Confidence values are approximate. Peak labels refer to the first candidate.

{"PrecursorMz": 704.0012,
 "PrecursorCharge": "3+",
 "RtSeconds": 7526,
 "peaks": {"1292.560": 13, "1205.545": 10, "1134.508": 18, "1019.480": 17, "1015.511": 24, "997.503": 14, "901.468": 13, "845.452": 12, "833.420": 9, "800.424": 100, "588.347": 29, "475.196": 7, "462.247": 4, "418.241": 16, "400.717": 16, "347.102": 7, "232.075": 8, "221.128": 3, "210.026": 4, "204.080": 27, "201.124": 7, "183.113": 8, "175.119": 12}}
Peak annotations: 175.119 [y1 +R]; 418.241 [y4 +AAT]; 588.347 [y6 +AV]; 800.424 [y8 +PD]; 400.717 [y8(2+)]; 901.468 [y9 +T]; 1015.511 [y10 +N]; 232.075 [b2 +C[+57.0215]A]; 347.102 [b3 +D]; 997.503 [y10-18]; 1292.560 [b12-18]; 204.080 [a2]; 183.113 [internal-VT-18]; 201.124 [internal-VT]
Assignment: C[+57.0215]ADGVTTYNLNTPDAVAATR, 90%
Calculated mass: 2108.9797 Da | Error: +1.0 ppm | Intensity explained: 78% | Bonds covered: 8 of 19 | From protein: Malonyl CoA-acyl carrier protein transacylase (fabD, Q88LL7) | Precursor neutral mass: 2108.982 Da | Residues the ladder does not order: C1-A2, G4-L10, P13-D14, A15-V16, A17-T19

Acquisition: organism=Pseudomonas putida KT2440. Sample conditions: strain: PaW85 (KT2440 isogenic); material: whole cells; genotype: rluA deletion; medium: M9 glucose + casamino acids; time: mid-log phase. The proteins were cleaved with trypsin. Spectrometer: LTQ Orbitrap XL.